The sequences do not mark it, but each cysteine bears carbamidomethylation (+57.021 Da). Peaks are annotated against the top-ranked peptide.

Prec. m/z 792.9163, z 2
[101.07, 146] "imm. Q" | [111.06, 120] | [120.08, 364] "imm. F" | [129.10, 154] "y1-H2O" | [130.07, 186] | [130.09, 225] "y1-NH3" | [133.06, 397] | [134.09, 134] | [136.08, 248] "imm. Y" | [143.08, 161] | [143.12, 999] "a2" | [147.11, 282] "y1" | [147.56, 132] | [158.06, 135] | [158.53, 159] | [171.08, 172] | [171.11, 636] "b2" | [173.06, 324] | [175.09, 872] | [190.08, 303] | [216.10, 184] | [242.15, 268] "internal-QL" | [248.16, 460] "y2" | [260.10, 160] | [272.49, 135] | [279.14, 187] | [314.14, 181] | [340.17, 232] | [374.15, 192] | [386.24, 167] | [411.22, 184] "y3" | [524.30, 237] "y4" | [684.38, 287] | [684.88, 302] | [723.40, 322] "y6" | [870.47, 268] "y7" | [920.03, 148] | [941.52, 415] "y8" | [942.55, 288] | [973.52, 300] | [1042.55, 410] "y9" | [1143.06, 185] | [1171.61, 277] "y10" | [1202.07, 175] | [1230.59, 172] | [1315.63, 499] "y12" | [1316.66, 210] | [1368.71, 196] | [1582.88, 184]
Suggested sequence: GIVGSETAFAQLYTK - confident
Elemental formula: C72H113N17O23 | Matched intensity: 48% | Cleavages seen: 11 of 14 | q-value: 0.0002 | Measured neutral mass: 1583.818 Da | Termini: one end was not made by the enzyme | Stretches of unproven order: G1-I2, G4-S5, A10-Q11

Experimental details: Enzyme used for proteolysis: trypsin. MS2 spectra: HCD, acquired on Q Exactive HF.